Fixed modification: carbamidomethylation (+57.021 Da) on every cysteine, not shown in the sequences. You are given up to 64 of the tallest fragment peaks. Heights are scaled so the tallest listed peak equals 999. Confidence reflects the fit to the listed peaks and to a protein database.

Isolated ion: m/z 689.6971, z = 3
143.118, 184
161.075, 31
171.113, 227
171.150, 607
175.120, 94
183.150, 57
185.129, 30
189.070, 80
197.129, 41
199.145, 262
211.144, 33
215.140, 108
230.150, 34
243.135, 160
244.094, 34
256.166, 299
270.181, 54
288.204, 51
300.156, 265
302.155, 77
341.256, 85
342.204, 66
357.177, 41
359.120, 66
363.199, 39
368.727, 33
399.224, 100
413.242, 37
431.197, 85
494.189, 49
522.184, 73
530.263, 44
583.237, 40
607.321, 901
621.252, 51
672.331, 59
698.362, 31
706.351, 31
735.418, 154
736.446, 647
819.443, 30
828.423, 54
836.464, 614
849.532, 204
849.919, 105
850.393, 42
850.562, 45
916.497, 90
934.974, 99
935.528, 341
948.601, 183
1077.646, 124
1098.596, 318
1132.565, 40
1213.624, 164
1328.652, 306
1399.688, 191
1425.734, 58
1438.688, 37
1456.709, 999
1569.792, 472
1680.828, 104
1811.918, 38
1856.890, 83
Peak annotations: 1456.709 is y13 | 607.321 is y5 | 836.464 is y7 | 171.150 is a2 | 1569.792 is y14 | 935.528 is y8 | 1098.596 is y9 | 1328.652 is y11 | 256.166 is b3 | 300.156 is int. GLE | 199.145 is b2 | 171.113 is int. GL | 1399.688 is y12 | 143.118 is int. GL-28 | 1213.624 is y10 | 243.135 is int. LE | 735.418 is y6 | 215.140 is int. LE-28 | 849.919 is y15^2 | 1680.828 is y15-18 | 399.224 is int. VGLE | 934.974 is y17^2 | 175.120 is y1 | 359.120 is int. GADD | 270.181 is int. VGL | 357.177 is int. IGAD | 363.199 is y3 | 1811.918 is y16 | 413.242 is int. GLEI | 1438.688 is y13-18 | 244.094 is int. GAD | 230.150 is int. TK | 819.443 is y7-17
Candidates, best first:
#1 VVGLEIGADDYVTKPFSTR [secure]
Chemical formula: C93H147N23O30
Intensity explained: 74%
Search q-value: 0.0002
Taxon: Streptomyces rimosus
Neutral mass: 2066.069 Da
Residues whose order the peaks leave open: P15-F16, S17-T18

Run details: Taxonomy: Streptomyces rimosus subsp. rimosus. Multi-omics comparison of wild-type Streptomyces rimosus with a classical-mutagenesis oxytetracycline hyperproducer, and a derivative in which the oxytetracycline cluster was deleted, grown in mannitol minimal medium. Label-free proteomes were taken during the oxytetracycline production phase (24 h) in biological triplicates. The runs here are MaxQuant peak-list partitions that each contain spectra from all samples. Sample conditions: material: cells. Proteolytic enzyme: trypsin. Instrument used: Q Exactive HF. Note that fragments of known charge are reported as if singly charged.